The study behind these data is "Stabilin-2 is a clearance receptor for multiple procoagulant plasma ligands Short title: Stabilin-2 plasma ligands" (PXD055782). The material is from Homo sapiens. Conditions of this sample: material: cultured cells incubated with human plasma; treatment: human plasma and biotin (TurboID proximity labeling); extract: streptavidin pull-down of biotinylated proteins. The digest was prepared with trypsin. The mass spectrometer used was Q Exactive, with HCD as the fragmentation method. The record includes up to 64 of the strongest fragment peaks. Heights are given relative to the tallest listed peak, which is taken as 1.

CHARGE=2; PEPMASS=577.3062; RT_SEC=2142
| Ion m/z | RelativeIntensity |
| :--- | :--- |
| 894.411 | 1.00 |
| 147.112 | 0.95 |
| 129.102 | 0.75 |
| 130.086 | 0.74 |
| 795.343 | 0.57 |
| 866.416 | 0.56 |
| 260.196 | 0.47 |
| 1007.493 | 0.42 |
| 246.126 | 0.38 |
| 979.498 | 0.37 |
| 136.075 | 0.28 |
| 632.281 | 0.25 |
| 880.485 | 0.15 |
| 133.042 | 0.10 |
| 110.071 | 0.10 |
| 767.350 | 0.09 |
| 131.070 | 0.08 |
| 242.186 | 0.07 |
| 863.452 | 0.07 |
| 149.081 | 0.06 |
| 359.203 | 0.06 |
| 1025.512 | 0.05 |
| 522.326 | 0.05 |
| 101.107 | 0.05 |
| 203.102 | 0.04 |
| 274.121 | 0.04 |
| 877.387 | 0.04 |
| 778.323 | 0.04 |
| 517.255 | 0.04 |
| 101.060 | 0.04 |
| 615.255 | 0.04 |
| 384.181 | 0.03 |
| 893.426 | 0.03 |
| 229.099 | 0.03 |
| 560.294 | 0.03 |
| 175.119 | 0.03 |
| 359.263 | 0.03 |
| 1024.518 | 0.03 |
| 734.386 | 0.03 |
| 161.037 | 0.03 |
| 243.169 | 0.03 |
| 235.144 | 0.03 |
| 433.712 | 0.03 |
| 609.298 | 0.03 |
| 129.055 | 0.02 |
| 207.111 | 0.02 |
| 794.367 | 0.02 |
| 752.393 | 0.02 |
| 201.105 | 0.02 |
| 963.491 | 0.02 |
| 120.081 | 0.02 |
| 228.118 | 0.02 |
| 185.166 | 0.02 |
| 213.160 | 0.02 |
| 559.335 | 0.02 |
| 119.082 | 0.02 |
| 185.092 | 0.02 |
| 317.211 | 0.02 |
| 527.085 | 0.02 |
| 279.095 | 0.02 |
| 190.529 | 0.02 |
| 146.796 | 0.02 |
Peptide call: C[+57.0215]ISRDYVLK (99%)
Modifications: carbamidomethylation on C1
Elemental formula: C50H84N14O15S
Calculated mass: 1152.5961 Da
Error: +1.5 ppm
Protein: Acetyl-CoA carboxylase 1 (ACACA, Q13085)
Location: 2294-2302
Species: Homo sapiens
Fragment matches: 894.411: b7, 147.112: y1, 129.102: y1-H2O, 130.086: y1-NH3, 795.343: b6, 866.416: a7, 260.196: y2, 1007.493: b8, 246.126: a2, 979.498: a8, 136.075: Imm-Y, 632.281: b5, 880.485: y7, 133.042: a1, 767.350: a6, 242.186: y2-H2O, 863.452: y7-NH3, 522.326: y4, 101.107: Imm-K, 274.121: b2, 877.387: b7-NH3, 778.323: b6-NH3, 517.255: b4, 615.255: b5-NH3, 359.263: y3, 243.169: y2-NH3, 185.166: internal VL-CO, 213.160: internal VL, 279.095: internal DY